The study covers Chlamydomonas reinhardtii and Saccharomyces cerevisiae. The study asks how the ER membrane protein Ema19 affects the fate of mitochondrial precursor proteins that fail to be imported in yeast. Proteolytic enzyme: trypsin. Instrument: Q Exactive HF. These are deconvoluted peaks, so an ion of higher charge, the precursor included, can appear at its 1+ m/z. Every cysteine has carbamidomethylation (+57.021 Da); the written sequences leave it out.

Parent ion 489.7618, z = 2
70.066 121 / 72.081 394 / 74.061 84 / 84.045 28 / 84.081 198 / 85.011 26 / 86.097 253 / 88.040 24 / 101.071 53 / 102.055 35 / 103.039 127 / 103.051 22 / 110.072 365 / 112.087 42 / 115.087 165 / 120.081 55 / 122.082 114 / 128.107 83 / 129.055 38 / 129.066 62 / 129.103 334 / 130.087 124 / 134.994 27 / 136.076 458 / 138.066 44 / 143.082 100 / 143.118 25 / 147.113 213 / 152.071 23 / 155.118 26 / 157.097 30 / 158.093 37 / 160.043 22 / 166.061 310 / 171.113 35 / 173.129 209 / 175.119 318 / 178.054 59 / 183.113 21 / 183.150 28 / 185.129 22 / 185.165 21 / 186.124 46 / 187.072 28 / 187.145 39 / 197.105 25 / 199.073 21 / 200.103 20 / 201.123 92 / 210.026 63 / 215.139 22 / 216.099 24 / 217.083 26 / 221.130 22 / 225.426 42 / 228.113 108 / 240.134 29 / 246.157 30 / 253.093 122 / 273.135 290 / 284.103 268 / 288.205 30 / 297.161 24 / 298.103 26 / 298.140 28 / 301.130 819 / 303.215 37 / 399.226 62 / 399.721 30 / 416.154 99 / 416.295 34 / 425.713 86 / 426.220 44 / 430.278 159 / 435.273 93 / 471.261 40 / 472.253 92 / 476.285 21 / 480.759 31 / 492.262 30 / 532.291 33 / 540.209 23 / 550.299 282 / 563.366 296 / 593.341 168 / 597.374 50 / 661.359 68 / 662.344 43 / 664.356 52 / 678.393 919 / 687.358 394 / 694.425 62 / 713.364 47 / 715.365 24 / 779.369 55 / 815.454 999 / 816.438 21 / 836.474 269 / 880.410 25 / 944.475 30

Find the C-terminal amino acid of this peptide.
It is lysine (K).

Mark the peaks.
147.113 y1 +K, 303.215 y2 +R, 416.295 y3 +L, 563.366 y4 +F, 678.393 y5 +D, 815.454 y6 +H, 301.130 b2 +YH, 416.154 b3 +D, 129.103 y1-18, 130.087 y1-17, 661.359 y5-17, 399.226 y6-18^2+, 399.721 y6-17^2+, 273.135 a2, 480.759 prec-18^2+, 253.093 internal HD, 532.291 internal DFLR, 84.081 imm K-17, 86.097 imm L/I, 88.040 imm D, 110.072 imm H, 112.087 imm R-17, 120.081 imm F, 136.076 imm Y

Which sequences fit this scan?
YHDFLRK
Certainty: 0.99
Could also be: none in contention

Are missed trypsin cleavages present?
Yes, 1: after R6.